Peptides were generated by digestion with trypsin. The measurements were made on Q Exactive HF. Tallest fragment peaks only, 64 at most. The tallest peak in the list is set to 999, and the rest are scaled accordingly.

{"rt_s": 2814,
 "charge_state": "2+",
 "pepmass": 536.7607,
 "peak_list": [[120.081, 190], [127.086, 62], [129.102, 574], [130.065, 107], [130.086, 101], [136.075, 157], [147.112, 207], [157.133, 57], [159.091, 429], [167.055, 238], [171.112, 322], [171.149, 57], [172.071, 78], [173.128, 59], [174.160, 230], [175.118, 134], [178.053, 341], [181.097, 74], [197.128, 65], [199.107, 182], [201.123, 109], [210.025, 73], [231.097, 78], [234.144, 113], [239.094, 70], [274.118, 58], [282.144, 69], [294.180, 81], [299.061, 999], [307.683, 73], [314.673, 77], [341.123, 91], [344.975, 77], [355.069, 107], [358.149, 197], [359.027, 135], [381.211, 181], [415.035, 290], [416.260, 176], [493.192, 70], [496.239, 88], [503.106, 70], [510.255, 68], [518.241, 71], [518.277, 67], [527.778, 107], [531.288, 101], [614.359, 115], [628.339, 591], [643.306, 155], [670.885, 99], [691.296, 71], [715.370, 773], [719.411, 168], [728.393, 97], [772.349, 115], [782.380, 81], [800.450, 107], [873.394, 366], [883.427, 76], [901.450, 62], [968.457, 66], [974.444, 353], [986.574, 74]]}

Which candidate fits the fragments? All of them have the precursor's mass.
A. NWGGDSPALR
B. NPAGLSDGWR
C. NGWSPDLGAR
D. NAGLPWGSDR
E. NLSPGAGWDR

Candidate C. Matches among the b and y ions: 3 for A, 1 for B, 9 for C, 1 for D and 1 for E.

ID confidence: secure, 99%
Assigned peaks: 159.091: imm W | 172.071: b2 | 175.118: y1 | 314.673: y6²⁺ | 341.123: b3-NH3 | 358.149: b3 | 416.260: y4 | 531.288: y5 | 628.339: y6 | 715.370: y7 | 901.450: y8